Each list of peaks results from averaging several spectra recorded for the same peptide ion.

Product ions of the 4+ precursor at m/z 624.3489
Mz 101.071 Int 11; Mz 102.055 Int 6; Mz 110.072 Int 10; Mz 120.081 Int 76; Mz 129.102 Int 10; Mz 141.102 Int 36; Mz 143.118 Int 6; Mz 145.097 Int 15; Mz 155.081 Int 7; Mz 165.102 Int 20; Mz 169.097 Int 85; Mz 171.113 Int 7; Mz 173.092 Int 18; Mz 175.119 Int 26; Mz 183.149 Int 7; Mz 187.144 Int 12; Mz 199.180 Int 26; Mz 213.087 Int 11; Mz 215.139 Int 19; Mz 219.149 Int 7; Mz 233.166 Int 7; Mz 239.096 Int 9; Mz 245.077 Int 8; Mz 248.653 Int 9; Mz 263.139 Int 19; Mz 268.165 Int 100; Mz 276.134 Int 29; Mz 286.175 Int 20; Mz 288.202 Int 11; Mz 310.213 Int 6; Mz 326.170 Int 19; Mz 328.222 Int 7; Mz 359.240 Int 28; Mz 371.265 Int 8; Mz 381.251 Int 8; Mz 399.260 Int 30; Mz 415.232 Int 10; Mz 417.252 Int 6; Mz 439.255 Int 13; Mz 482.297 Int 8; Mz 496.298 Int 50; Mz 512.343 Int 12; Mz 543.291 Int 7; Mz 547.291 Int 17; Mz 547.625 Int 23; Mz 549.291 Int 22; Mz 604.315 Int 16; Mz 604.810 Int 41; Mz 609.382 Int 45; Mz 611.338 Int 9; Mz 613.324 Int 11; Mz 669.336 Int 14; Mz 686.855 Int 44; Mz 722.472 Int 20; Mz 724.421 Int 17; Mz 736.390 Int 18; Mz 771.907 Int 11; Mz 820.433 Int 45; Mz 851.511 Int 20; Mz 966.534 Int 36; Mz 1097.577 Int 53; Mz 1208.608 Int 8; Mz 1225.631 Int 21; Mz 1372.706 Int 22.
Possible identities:
* ATLLIETLPAVFQMDEILHALR (very strong, 99%)
Mods: none | Intensity explained: 87% | Backbone bonds with an ion: 18 of 21 | Residues whose order the peaks leave open: A1-T2, E6-L8
Peak labels:
101.071: immonium Q
102.055: immonium E
110.072: immonium H
120.081: immonium F
141.102: int PA-CO
143.118: int AV-CO
145.097: a2
155.081: b2-H2O
169.097: int PA
171.113: int AV
173.092: b2
175.119: y1
187.144: int TL-CO
215.139: int TL
245.077: int DE
248.653: y4²⁺
268.165: b3-H2O
276.134: int FQ
286.175: b3
288.202: y2
310.213: int TLL-H2O
328.222: int TLL
359.240: y3
371.265: a4
381.251: b4-H2O
399.260: b4
415.232: int PAVF
417.252: y7-H2O²⁺
496.298: y4
512.343: b5
543.291: int PAVFQ
547.291: y14³⁺
547.625: y14³⁺ 13C
549.291: y9²⁺
604.315: y10-H2O²⁺
604.810: y10-NH3²⁺
609.382: y5
613.324: y10²⁺
686.855: y11²⁺
722.472: y6
724.421: b7-H2O
736.390: y12²⁺
771.907: y13²⁺
820.433: y14²⁺
851.511: y7
966.534: y8
1097.577: y9
1208.608: y10-NH3
1225.631: y10
1372.706: y11

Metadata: Species sampled: Escherichia coli. Method used for fragmentation: HCD.